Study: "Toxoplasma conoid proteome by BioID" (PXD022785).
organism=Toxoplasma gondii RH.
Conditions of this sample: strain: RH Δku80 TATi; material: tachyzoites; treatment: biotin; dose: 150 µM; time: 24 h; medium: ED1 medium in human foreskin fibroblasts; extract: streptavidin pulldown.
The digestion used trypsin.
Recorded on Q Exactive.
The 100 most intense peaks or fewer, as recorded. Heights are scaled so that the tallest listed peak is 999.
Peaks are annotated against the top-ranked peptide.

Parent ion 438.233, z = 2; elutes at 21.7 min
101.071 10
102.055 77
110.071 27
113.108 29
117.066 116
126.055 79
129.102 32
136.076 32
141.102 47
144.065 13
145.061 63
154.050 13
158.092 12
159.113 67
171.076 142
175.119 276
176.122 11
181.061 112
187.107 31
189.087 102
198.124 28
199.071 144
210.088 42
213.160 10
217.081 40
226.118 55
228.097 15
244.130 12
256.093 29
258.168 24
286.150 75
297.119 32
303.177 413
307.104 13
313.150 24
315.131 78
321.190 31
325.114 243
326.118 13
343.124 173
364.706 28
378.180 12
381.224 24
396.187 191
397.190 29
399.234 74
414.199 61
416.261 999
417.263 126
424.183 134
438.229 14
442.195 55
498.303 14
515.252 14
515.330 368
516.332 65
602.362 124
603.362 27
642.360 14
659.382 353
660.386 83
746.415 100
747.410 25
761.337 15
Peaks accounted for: 101.071 = immonium Q; 102.055 = a1; 117.066 = internal SG-28; 145.061 = internal SG; 158.092 = y1-17; 159.113 = internal SV-28; 175.119 = y1; 176.122 = y1 isotope; 187.107 = internal SV; 189.087 = a2; 199.071 = b2-18; 213.160 = internal VL; 217.081 = b2; 226.118 = internal GSV-18; 244.130 = internal GSV; 256.093 = b3-18; 258.168 = y4^2+; 286.150 = y2-17; 303.177 = y2; 321.190 = y6-18^2+; 343.124 = b4-18; 364.706 = y7-18^2+; 399.234 = y3-17; 416.261 = y3; 417.263 = y3 isotope; 438.229 = prec^2+; 442.195 = b5-18; 498.303 = y4-17; 515.330 = y4; 516.332 = y4 isotope; 602.362 = y5; 603.362 = y5 isotope; 642.360 = y6-17; 659.382 = y6; 660.386 = y6 isotope; 746.415 = y7
Potential peptides:
1. ESGSVLQR [0.99]
Modified residues: none; Monoisotopic mass: 874.4508 Da; Cleavages seen: 7 of 7; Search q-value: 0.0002; Observed mass: 874.451 Da; Residues whose order the peaks leave open: none